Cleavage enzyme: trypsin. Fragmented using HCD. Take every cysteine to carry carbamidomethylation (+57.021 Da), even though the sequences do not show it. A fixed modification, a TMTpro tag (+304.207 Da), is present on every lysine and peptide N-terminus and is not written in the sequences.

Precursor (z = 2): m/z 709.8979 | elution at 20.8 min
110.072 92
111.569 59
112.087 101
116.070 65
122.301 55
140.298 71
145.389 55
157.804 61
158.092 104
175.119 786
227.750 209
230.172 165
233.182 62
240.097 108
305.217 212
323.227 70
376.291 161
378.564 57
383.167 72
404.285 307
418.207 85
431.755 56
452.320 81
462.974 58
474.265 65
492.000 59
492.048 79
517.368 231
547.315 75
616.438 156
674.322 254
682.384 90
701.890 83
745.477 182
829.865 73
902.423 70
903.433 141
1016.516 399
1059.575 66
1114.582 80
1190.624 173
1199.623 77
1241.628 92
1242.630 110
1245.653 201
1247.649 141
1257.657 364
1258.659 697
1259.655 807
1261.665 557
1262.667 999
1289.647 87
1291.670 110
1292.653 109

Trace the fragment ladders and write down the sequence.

The precursor appears at m/z 709.8979 with charge 2+; its neutral mass is 1417.781 Da.

Here is the y series, read from the C-terminus and starting from water plus a proton (19.018):
y1 175.119: +156.101 = R
y3 418.207: +243.088 = a gap that may be D + Q, or E + N, or G + W (this step gives no order)
y5 674.322: +256.115 = maybe Q + Q
y7 902.423: +228.101 = a gap that may be D + L/I, or E + V, or M + P, or N + N (this step gives no order)
Final y -> MH+: 516.37 = a gap that may be L/I + V, after taking off the terminal +304.21 (this step gives no order)

b ions read from the N-terminal end; the starting point is a proton (1.007):
b1 404.285: +403.278 = V with the terminal +304.21
b2 517.368: +113.083 = L/I
b3 616.438: +99.070 = V
b4 745.477: +129.039 = E

Putting the steps together: VLVE<256.115><243.088>R. This is not a full sequence. Read L as L or I.

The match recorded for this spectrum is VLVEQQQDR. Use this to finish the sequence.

- QQ: calculated 256.117, observed 256.115
- QD: calculated 243.086, observed 243.088
Calculated mass 1417.785 Da; observed 1417.781 Da.

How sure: near certain, 98%
Annotation:
ion	m/z
y1	175.119
y3	418.207
y5	674.322
y7	902.423
b1	404.285
b2	517.368
b3	616.438
b4	745.477
y1-NH3	158.092
a1	376.291
imm(R-NH3)	112.087
cleaved tag	305.217